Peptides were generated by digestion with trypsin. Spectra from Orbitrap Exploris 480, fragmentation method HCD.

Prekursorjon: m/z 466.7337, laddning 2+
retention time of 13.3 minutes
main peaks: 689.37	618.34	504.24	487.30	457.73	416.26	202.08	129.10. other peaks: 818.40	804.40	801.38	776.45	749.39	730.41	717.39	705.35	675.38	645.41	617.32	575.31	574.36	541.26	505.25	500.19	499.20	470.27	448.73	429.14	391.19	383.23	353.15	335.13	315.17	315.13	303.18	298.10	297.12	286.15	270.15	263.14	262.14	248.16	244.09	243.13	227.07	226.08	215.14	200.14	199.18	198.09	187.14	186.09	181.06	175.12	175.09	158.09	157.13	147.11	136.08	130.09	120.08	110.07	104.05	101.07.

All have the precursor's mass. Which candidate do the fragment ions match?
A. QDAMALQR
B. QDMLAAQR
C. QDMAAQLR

A, QDAMALQR.

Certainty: 0.99
Assignments: 457.73 precursor-H2O++, 487.30 y4, 689.37 y6, 618.34 y5, 416.26 y3, 804.40 y7, 175.12 y1, 303.18 y2, 104.05 immonium M, 226.08 b2-H2O, 429.14 b4-NH3, 298.10 b3-NH3, 101.07 a1, 244.09 b2, 297.12 b3-H2O, 286.15 y2-NH3, 315.13 b3, 227.07 b2-NH3, 158.09 y1-NH3, 500.19 b5-NH3, 499.20 b5-H2O, 470.27 y4-NH3